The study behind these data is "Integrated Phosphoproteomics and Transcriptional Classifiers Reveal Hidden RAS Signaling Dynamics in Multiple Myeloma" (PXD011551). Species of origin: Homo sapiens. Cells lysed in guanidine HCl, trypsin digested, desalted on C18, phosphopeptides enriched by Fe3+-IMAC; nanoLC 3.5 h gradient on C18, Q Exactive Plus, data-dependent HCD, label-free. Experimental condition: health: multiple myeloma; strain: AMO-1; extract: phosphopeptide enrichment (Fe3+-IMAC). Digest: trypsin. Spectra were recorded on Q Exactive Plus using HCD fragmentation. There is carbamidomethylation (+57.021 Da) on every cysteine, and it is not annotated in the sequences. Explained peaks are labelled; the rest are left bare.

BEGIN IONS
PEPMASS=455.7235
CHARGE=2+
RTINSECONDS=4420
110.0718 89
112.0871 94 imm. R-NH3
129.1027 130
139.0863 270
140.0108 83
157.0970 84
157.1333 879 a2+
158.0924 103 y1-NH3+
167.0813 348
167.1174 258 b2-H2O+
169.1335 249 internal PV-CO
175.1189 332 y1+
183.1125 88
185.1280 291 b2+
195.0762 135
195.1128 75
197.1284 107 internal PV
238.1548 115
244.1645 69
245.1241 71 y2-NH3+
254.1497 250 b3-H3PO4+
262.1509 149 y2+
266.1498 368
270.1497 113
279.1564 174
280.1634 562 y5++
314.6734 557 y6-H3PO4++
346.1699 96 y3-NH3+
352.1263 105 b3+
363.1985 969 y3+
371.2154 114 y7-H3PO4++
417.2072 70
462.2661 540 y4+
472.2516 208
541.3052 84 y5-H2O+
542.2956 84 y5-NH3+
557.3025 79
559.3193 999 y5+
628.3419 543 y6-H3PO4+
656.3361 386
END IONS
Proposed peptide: ALS[Phospho]PVTSR
Chance of being right: 0.99
Mods: phosphorylation on S3
Formula: C35H64N11O15P
Precursor mass error: +0.4 ppm
Intensity explained: 72%
Protein: E1A-binding protein p400 (EP400, Q96L91)
Position in protein: 734-741
Protein's organism: Homo sapiens
Precursor neutral mass: 909.432 Da
Stretches of unproven order: A1-L2